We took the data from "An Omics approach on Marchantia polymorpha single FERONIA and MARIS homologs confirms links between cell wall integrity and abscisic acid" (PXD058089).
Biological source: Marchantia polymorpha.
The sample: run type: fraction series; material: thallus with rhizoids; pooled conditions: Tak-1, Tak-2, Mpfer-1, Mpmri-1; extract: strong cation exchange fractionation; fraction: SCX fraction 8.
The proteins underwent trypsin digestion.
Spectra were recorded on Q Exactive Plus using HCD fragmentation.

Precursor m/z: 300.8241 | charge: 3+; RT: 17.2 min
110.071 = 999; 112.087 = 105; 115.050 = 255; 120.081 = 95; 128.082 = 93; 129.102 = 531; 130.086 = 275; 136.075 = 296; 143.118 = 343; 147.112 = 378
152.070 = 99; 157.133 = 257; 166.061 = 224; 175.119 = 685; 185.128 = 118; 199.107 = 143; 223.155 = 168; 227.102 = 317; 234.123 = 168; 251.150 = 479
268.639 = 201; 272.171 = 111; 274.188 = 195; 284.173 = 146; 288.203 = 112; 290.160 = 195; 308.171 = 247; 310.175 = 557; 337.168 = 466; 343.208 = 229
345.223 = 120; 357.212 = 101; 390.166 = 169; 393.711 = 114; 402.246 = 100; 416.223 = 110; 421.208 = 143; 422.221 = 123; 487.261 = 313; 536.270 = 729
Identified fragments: [(110.071, "immonium H"), (115.050, "b2"), (129.102, "y1-H2O"), (130.086, "y1-NH3"), (136.075, "immonium Y"), (147.112, "y1"), (199.107, "int(PE-CO)"), (223.155, "int(LH-CO)"), (227.102, "int(PE)"), (251.150, "int(LH)"), (268.639, "y4++"), (308.171, "int(GLH)"), (310.175, "y2"), (337.168, "y5++"), (390.166, "int(PEY)"), (393.711, "y6++"), (421.208, "y3-H2O"), (422.221, "y7++"), (536.270, "y4")]
Leading candidate: GGLHPEYK, probability 0.99
Theoretical neutral mass: 899.4501 Da; Intensity explained: 63%; Bond coverage: 6 of 7; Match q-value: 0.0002; Protein match: Dymeclin (AXG93_786s1000, A0A176WKD3); Location: 1319-1326